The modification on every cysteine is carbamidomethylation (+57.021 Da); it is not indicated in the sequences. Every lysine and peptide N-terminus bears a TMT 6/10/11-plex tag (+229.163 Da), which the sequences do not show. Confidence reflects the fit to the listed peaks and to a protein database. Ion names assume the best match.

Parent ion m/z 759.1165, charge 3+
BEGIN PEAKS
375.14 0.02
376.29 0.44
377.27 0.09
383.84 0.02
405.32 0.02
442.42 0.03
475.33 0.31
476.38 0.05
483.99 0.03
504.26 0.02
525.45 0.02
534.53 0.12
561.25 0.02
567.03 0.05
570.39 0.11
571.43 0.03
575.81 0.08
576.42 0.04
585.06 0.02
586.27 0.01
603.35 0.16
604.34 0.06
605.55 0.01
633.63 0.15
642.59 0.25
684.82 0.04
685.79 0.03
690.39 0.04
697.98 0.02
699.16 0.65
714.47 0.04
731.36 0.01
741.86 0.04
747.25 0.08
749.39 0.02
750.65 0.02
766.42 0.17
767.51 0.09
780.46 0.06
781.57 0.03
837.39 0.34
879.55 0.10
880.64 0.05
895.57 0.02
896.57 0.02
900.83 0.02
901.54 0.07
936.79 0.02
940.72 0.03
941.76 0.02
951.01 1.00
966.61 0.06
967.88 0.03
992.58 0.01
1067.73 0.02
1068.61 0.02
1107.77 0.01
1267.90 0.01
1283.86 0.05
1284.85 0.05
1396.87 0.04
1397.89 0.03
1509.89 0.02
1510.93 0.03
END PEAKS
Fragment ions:
| m/z | ion |
|---|---|
| 376.29 | y1 |
| 475.33 | y2 |
| 603.35 | y3 |
| 766.42 | y4 |
| 879.55 | y5 |
| 442.42 | b2 |
| 570.39 | b3 |
| 780.46 | b5 |
| 895.57 | b6 |
| 966.61 | b7 |
| 1067.73 | b8 |
| 534.53 | b8^2 |
| 585.06 | b9^2 |
| 642.59 | b10^2 |
| 1396.87 | b11 |
| 699.16 | b11^2 |
| 1509.89 | b12 |
| 837.39 | b13^2 |
| 951.01 | b15^2 |
| 749.39 | y4-NH3 |
| 575.81 | b9-H2O^2 |
| 633.63 | b10-H2O^2 |
| 377.27 | y1+i |
| 476.38 | y2+i |
| 571.43 | b3+i |
| 604.34 | y3+i |
| 767.51 | y4+i |
| 781.57 | b5+i |
| 880.64 | y5+i |
| 1397.89 | b11+i |
Candidate peptides: {"VIQPIDATTDIIYQVK": "99%"}
PTMs: only the fixed ones; Elemental formula: C99[13C]8H177N21[15N]2O30; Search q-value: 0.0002; From protein: START domain-containing protein (PAPYR_6542, A0ABQ8UKN4); Residues: 80-95; Protein's organism: Paratrimastix pyriformis; Precursor neutral mass: 2274.328 Da; Stretches of unproven order: V1-I2, P4-I5

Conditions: The sample was obtained from Paratrimastix pyriformis. Experimental condition: material: cells; tmt channels: differential centrifugation subcellular fractions (LOPIT). Digestion: trypsin. Setup: Orbitrap Fusion, CID. The fragment scans are low resolution (about ±0.5 m/z).